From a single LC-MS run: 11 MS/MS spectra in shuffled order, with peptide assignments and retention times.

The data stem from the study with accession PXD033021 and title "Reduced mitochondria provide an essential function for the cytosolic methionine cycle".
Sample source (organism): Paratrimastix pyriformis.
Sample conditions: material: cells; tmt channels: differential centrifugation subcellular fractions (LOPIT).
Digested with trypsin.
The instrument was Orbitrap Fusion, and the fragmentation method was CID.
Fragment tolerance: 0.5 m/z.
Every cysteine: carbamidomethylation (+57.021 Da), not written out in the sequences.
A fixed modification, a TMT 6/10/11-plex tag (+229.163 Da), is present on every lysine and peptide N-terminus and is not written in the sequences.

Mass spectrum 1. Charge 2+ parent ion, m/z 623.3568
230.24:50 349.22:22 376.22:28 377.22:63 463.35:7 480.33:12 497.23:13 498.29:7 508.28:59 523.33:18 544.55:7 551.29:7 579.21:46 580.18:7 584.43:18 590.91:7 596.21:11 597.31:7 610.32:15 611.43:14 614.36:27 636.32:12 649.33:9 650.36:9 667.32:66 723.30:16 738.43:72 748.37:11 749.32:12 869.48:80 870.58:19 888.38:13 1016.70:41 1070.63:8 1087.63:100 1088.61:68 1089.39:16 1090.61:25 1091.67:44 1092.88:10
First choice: FMAGSFK - very high, 99%
Peak identities: 376.22 is y1; 523.33 is y2; 610.32 is y3; 667.32 is y4; 738.43 is y5; 869.48 is y6; 377.22 is b1; 508.28 is b2; 579.21 is b3; 636.32 is b4; 723.30 is b5; 649.33 is y4-H2O; 349.22 is a1; 480.33 is a2; 551.29 is a3; 614.36 is parent-H2O(2+); 580.18 is b3 13C; 870.58 is y6 13C
tR = 97.6 min

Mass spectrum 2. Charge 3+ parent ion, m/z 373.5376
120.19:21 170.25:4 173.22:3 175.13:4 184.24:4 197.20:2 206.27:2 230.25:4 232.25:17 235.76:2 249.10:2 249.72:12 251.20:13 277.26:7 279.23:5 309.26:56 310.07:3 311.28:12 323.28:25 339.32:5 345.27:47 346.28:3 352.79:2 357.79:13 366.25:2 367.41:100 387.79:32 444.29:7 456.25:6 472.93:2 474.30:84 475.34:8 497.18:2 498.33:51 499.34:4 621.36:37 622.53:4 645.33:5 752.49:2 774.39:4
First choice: HMFELGR - very high, 99%
Peak identities: 175.13 is y1; 232.25 is y2; 345.27 is y3; 173.22 is y3(2+); 474.30 is y4; 621.36 is y5; 311.28 is y5(2+); 752.49 is y6; 184.24 is b1(2+); 498.33 is b2; 249.72 is b2(2+); 645.33 is b3; 323.28 is b3(2+); 774.39 is b4; 387.79 is b4(2+); 444.29 is b5(2+); 456.25 is y4-H2O; 339.32 is a1; 120.19 is immonium F; 475.34 is y4 13C; 499.34 is b2 13C; 622.53 is y5 13C
tR = 64.3 min

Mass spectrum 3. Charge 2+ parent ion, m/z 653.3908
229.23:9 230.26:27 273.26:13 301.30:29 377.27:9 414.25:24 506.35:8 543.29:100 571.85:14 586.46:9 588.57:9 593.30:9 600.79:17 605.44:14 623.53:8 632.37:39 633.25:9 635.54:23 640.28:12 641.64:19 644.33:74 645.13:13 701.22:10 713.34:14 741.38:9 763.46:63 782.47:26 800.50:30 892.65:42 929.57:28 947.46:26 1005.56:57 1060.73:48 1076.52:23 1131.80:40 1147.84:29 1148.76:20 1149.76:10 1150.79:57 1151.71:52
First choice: ALELGSFLAR - very high, 99%
Peak identities: 506.35 is y4; 593.30 is y5; 763.46 is y7; 892.65 is y8; 1005.56 is y9; 301.30 is b1; 414.25 is b2; 543.29 is b3; 713.34 is b5; 800.50 is b6; 947.46 is b7; 1060.73 is b8; 1131.80 is b9; 229.23 is y2-NH3; 782.47 is b6-H2O; 929.57 is b7-H2O; 273.26 is a1; 644.33 is parent-H2O(2+)
tR = 124.4 min

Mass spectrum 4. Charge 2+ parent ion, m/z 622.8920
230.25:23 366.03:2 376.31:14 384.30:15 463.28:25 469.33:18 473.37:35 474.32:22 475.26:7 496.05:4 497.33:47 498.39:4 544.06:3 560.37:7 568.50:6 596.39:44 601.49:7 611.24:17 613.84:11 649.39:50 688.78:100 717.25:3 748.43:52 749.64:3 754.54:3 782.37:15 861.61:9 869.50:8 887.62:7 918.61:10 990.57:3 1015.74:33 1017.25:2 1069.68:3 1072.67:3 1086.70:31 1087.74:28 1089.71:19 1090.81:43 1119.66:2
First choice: PGIVWSK - very high, 99%
Peak identities: 376.31 is y1; 463.28 is y2; 649.39 is y3; 748.43 is y4; 861.61 is y5; 918.61 is y6; 384.30 is b2; 497.33 is b3; 596.39 is b4; 782.37 is b5; 869.50 is b6; 469.33 is a3; 568.50 is a4; 754.54 is a5; 613.84 is parent-H2O(2+); 498.39 is b3 13C
tR = 97.4 min

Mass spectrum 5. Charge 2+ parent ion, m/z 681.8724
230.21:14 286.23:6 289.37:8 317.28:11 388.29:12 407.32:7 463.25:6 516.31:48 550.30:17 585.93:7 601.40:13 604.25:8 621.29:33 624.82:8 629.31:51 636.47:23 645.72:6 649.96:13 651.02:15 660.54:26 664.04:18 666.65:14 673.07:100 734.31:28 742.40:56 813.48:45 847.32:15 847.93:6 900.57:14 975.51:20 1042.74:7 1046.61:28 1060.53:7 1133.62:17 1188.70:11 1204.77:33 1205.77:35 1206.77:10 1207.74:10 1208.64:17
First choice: SAQLLASCQR - very high, 99%
Peak identities: 463.25 is y3; 550.30 is y4; 621.29 is y5; 734.31 is y6; 847.32 is y7; 975.51 is y8; 1046.61 is y9; 317.28 is b1; 388.29 is b2; 516.31 is b3; 629.31 is b4; 742.40 is b5; 813.48 is b6; 900.57 is b7; 1060.53 is b8; 1188.70 is b9; 286.23 is y2-NH3; 604.25 is y5-NH3; 1042.74 is b8-H2O; 289.37 is a1; 601.40 is a4; 673.07 is parent-H2O(2+)
tR = 61.1 min

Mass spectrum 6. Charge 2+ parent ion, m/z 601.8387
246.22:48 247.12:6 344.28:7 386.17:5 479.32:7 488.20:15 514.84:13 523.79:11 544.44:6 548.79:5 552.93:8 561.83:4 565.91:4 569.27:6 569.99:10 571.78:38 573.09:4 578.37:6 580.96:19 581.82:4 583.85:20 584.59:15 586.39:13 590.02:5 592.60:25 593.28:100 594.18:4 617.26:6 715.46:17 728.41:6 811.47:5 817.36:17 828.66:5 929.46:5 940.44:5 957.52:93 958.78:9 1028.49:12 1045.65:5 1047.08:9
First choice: RAEEELAR - high, 95%
Peak identities: 246.22 is y2; 488.20 is y4; 617.26 is y5; 817.36 is y7; 386.17 is b1; 586.39 is b3; 715.46 is b4; 957.52 is b6; 1028.49 is b7; 514.84 is b7(2+); 728.41 is y6-H2O; 569.27 is b3-NH3; 940.44 is b6-NH3; 929.46 is a6; 593.28 is parent-H2O(2+)
tR = 34.9 min

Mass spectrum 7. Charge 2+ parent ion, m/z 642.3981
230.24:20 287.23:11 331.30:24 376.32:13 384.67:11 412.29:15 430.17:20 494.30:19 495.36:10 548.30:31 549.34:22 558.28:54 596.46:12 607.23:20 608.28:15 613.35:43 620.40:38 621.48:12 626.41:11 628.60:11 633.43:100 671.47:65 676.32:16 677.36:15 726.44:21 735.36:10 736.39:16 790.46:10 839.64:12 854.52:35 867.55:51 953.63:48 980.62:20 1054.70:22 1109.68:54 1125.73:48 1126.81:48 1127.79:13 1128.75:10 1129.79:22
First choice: TVQLPVLER - very high, 99%
Peak identities: 613.35 is y5; 726.44 is y6; 854.52 is y7; 953.63 is y8; 331.30 is b1; 430.17 is b2; 558.28 is b3; 671.47 is b4; 867.55 is b6; 980.62 is b7; 1109.68 is b8; 287.23 is y2-NH3; 412.29 is b2-H2O; 633.43 is parent-H2O(2+)
tR = 103.0 min

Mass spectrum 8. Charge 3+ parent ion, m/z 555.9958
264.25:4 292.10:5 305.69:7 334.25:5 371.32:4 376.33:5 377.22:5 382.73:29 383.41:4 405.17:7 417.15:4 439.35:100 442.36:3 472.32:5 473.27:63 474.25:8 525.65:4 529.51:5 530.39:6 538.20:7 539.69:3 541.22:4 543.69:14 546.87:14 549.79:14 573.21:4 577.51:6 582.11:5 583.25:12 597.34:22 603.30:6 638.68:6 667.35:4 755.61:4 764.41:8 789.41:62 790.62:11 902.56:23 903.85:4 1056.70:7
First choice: FSLPDIPGHPK - very high, 99%
Peak identities: 376.33 is y1; 473.27 is y2; 305.69 is y3(2+); 667.35 is y4; 334.25 is y4(2+); 764.41 is y5; 382.73 is y5(2+); 439.35 is y6(2+); 377.22 is b1; 789.41 is b5; 902.56 is b6; 1056.70 is b8; 597.34 is b9(2+); 474.25 is y2 13C
tR = 102.0 min

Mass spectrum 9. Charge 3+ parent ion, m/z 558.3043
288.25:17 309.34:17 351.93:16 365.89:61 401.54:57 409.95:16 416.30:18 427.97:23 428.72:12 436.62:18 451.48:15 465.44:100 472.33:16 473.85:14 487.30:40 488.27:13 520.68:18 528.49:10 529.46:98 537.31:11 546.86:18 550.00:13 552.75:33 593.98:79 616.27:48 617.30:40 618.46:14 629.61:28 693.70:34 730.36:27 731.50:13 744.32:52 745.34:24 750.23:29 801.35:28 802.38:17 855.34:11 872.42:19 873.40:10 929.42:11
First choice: HSYLAQQEAQLR - very high, 99%
Peak identities: 288.25 is y2; 416.30 is y3; 487.30 is y4; 616.27 is y5; 744.32 is y6; 872.42 is y7; 436.62 is y7(2+); 472.33 is y8(2+); 309.34 is b3(2+); 730.36 is b4; 365.89 is b4(2+); 801.35 is b5; 401.54 is b5(2+); 929.42 is b6; 465.44 is b6(2+); 529.46 is b7(2+); 593.98 is b8(2+); 629.61 is b9(2+); 693.70 is b10(2+); 488.27 is y4 13C; 731.50 is b4 13C; 745.34 is y6 13C; 802.38 is b5 13C; 873.40 is y7 13C
tR = 55.3 min

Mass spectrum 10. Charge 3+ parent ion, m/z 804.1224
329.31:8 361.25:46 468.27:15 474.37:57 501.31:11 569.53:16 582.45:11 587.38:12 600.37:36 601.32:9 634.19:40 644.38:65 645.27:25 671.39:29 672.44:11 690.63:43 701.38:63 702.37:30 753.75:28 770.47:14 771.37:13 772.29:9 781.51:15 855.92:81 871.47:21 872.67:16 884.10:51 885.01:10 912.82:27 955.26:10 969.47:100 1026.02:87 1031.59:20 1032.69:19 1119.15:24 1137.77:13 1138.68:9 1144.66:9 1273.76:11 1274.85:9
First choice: VATVAQPQIELCGIGGIIWR - very high, 99%
Peak identities: 361.25 is y2; 474.37 is y3; 587.38 is y4; 644.38 is y5; 701.38 is y6; 871.47 is y8; 1031.59 is y9; 1144.66 is y10; 1273.76 is y11; 329.31 is b1; 501.31 is b3; 600.37 is b4; 671.39 is b5; 1137.77 is b9; 634.19 is b10(2+); 690.63 is b11(2+); 770.47 is b12(2+); 855.92 is b14(2+); 884.10 is b15(2+); 912.82 is b16(2+); 969.47 is b17(2+); 1026.02 is b18(2+); 582.45 is b4-H2O; 781.51 is b6-H2O; 601.32 is b4 13C; 645.27 is y5 13C; 672.44 is b5 13C; 702.37 is y6 13C; 1138.68 is b9 13C; 1274.85 is y11 13C
tR = 152.3 min

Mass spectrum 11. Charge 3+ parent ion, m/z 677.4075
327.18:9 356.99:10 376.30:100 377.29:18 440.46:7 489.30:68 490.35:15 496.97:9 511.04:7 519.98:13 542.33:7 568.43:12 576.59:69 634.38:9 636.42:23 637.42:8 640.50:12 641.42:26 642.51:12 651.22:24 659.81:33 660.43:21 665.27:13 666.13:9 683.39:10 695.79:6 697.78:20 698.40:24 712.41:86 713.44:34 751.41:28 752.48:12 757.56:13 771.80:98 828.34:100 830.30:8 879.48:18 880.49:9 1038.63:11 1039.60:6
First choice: IAQVAPTQLQDFLK - very high, 99%
Peak identities: 376.30 is y1; 489.30 is y2; 636.42 is y3; 751.41 is y4; 879.48 is y5; 440.46 is y5(2+); 496.97 is y6(2+); 659.81 is y9(2+); 695.79 is y10(2+); 542.33 is b3; 641.42 is b4; 712.41 is b5; 1038.63 is b8; 519.98 is b8(2+); 576.59 is b9(2+); 640.50 is b10(2+); 697.78 is b11(2+); 771.80 is b12(2+); 828.34 is b13(2+); 511.04 is b8-H2O(2+); 377.29 is y1 13C; 490.35 is y2 13C; 637.42 is y3 13C; 642.51 is b4 13C; 713.44 is b5 13C; 752.48 is y4 13C; 880.49 is y5 13C; 1039.60 is b8 13C
tR = 138.1 min